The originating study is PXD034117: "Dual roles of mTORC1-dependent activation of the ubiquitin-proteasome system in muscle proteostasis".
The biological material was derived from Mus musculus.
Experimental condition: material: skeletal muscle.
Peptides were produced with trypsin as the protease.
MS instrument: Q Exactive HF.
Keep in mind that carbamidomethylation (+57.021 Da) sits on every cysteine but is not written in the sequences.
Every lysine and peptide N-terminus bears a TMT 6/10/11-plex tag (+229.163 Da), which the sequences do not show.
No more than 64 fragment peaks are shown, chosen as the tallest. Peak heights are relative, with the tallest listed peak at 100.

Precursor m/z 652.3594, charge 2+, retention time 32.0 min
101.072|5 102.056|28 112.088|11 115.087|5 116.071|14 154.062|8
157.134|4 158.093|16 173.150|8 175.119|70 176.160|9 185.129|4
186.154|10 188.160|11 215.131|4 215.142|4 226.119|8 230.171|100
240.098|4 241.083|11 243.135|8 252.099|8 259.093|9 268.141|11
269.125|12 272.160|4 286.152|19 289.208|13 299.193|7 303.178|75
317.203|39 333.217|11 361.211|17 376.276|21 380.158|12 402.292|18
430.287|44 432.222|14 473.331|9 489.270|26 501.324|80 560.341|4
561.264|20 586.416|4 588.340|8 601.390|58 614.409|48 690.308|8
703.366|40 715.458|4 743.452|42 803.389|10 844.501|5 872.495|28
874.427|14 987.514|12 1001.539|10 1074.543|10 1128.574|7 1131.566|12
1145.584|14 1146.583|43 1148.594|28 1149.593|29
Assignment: SLALEEEQR
Confidence: secure, 99%
Formula: C52[13C]4H95N14[15N]O20 | Calculated mass: 1302.6982 Da | Precursor error: +4.6 ppm | Matched intensity: 63% | Backbone bonds with an ion: 8 of 8 | Source protein: Protein-cysteine N-palmitoyltransferase HHAT-like protein (Hhatl, Q9D1G3) | Observed mass: 1302.704 Da
Fragment annotation: [(101.072, "Imm-Q"), (102.056, "Imm-E"), (112.088, "Imm-R-NH3"), (157.134, "internal LA-CO"), (158.093, "y1-NH3"), (175.119, "y1"), (185.129, "internal LA"), (215.142, "internal LE-CO"), (230.171, "tag ion"), (241.083, "internal EE-H2O"), (243.135, "internal LE"), (259.093, "internal EE"), (286.152, "y2-NH3"), (289.208, "a1"), (303.178, "y2"), (317.203, "b1"), (402.292, "a2"), (430.287, "b2"), (432.222, "y3"), (473.331, "a3"), (501.324, "b3"), (561.264, "y4"), (586.416, "a4"), (614.409, "b4"), (690.308, "y5"), (715.458, "a5"), (743.452, "b5"), (803.389, "y6"), (844.501, "a6"), (872.495, "b6"), (874.427, "y7"), (987.514, "y8"), (1001.539, "b7")]